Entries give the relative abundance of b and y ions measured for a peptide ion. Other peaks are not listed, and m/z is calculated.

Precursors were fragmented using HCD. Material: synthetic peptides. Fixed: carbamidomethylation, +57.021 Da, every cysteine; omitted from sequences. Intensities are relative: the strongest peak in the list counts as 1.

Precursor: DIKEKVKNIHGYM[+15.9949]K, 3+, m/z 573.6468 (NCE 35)
147.113 : 1.00 y1
229.118 : 0.26 b2
294.148 : 0.30 y2
326.150 : 0.18 y5 2+
357.213 : 0.21 b3
382.692 : 0.06 y6 2+
439.713 : 0.09 y7 2+
457.212 : 0.08 y3
478.282 : 0.06 b8 2+
486.256 : 0.18 b4
503.761 : 0.09 y8 2+
514.233 : 0.36 y4
534.824 : 0.07 b9 2+
553.295 : 0.15 y9 2+
603.354 : 0.13 b10 2+
617.342 : 0.28 y10 2+
631.864 : 0.10 b11 2+
651.292 : 0.40 y5
681.864 : 0.53 y11 2+
713.396 : 0.13 b12 2+
713.419 : 0.13 b6
745.911 : 0.42 y12 2+
878.419 : 0.16 y7
1006.514 : 0.11 y8
1068.641 : 0.07 b9

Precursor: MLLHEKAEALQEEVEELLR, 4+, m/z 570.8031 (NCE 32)
175.119 : 0.30 y1
201.147 : 0.03 y3 2+
245.132 : 0.08 b2
288.203 : 0.22 y2
358.216 : 0.02 b3
401.287 : 0.28 y3
495.275 : 0.02 b4
512.268 : 0.08 b9 2+
530.330 : 0.49 y4
568.810 : 0.16 b10 2+
624.317 : 0.13 b5
632.840 : 0.21 b11 2+
659.372 : 1.00 y5
697.361 : 0.29 b12 2+
758.441 : 0.31 y6
761.882 : 0.30 b13 2+
887.483 : 0.10 y7
1016.526 : 0.03 y8
1136.613 : 0.10 b10

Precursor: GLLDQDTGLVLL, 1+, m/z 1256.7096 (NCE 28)
171.113 : 0.06 b2
245.186 : 0.03 y2
284.197 : 0.07 b3
399.224 : 0.15 b4
527.282 : 0.12 b5
615.408 : 0.04 y6
642.309 : 0.26 b6
743.357 : 0.38 b7
800.378 : 0.54 b8
858.493 : 0.04 y8
913.463 : 0.87 b9
1012.531 : 1.00 b10
1125.615 : 0.31 b11

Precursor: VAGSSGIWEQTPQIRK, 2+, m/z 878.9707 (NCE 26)
303.214 : 0.23 y2
572.304 : 0.36 b7
593.322 : 0.07 y9 2+
641.409 : 0.83 y5
678.375 : 0.11 y11 2+
721.891 : 0.19 y12 2+
742.457 : 0.39 y6
758.383 : 0.17 b8
765.407 : 0.19 y13 2+
793.918 : 0.79 y14 2+
805.918 : 0.11 b15 2+
829.436 : 0.35 y15 2+
887.426 : 0.18 b9
999.558 : 0.52 y8
1116.532 : 0.24 b11
1185.637 : 1.00 y9
1355.743 : 0.16 y11
1442.775 : 0.09 y12

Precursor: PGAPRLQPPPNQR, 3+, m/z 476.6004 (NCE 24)
155.081 : 0.09 b2
175.119 : 0.02 y1
226.119 : 0.07 b3
240.140 : 0.01 b5 2+
257.640 : 0.01 y4 2+
296.682 : 0.01 b6 2+
303.178 : 0.01 y2
306.167 : 0.02 y5 2+
354.693 : 0.23 y6 2+
360.711 : 0.23 b7 2+
409.238 : 0.10 b8 2+
417.220 : 0.01 y3
457.764 : 0.03 b9 2+
479.272 : 0.01 b5
514.273 : 0.10 y4
553.315 : 0.02 y9 2+
563.312 : 0.01 b11 2+
592.357 : 0.01 b6
601.841 : 0.33 y10 2+
611.326 : 0.13 y5
637.360 : 0.20 y11 2+
665.871 : 1.00 y12 2+
708.379 : 0.13 y6
720.415 : 0.15 b7
949.521 : 0.01 y8

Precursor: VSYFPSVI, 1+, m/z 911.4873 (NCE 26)
187.108 : 0.02 b2
231.170 : 0.06 y2
318.202 : 0.02 y3
350.171 : 0.14 b3
415.255 : 1.00 y4
497.239 : 0.10 b4
562.324 : 0.18 y5
594.292 : 0.04 b5
681.324 : 0.06 b6
725.387 : 0.02 y6
780.393 : 0.10 b7

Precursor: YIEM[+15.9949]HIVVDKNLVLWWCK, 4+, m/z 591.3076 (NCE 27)
147.113 : 0.35 y1
277.155 : 0.29 b2
307.143 : 0.13 y2
396.697 : 0.13 y5 2+
451.726 : 0.13 b7 2+
493.223 : 0.25 y3
524.281 : 0.12 b13 3+
603.999 : 0.09 y14 3+
679.302 : 0.49 y4
690.292 : 0.13 b5
696.025 : 1.00 y16 3+
730.890 : 0.16 y11 2+
733.720 : 0.38 y17 3+
736.384 : 0.08 b12 2+
780.424 : 0.53 y12 2+
785.919 : 0.22 b13 2+
792.386 : 0.62 y5
836.966 : 0.11 y13 2+
891.455 : 0.26 y6
905.495 : 0.11 y14 2+

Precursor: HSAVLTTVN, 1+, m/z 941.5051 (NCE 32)
225.098 : 0.47 b2
296.135 : 0.42 b3
395.204 : 1.00 b4
508.288 : 0.47 b5
609.336 : 0.21 b6

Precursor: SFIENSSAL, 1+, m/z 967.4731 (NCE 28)
132.102 : 0.02 y1
203.139 : 0.06 y2
235.108 : 1.00 b2
290.171 : 0.12 y3
348.192 : 0.89 b3
377.203 : 0.09 y4
477.234 : 0.75 b4
491.246 : 0.30 y5
591.277 : 0.47 b5
620.289 : 0.25 y6
678.309 : 0.74 b6
733.373 : 0.16 y7
765.341 : 0.18 b7
836.378 : 0.21 b8